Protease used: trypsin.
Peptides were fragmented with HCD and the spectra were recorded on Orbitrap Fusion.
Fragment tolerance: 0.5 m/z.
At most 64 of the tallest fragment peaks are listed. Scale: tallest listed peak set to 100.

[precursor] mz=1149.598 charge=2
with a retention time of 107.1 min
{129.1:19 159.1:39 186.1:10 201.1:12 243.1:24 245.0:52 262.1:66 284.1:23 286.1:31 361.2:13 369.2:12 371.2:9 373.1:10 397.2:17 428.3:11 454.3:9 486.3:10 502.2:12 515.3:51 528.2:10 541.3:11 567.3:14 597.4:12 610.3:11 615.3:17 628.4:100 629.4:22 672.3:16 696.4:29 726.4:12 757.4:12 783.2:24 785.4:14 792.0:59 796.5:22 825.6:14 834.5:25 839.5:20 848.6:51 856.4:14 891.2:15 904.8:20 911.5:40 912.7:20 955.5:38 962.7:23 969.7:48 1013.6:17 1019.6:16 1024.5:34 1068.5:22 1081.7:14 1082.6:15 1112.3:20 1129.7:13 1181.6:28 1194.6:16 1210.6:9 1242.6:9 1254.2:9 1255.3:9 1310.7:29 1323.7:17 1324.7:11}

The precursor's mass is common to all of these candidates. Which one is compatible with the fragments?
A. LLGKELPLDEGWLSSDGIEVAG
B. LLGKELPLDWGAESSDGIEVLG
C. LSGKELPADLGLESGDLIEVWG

Answer: C

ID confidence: very high, 99%
Marked peaks: 159.1 W immonium; 201.1 b2; 262.1 y2; 361.2 y3; 369.2 b4-17; 515.3 b5; 541.3 b11^2; 610.3 b6-18; 628.4 b6; 629.4 b6 iso1; 792.0 b16^2; 796.5 b8; 848.6 b17^2; 911.5 b9; 912.7 b9 iso1; 969.7 b19^2; 1024.5 b10; 1081.7 b11; 1194.6 b12; 1323.7 b13; 1324.7 b13 iso1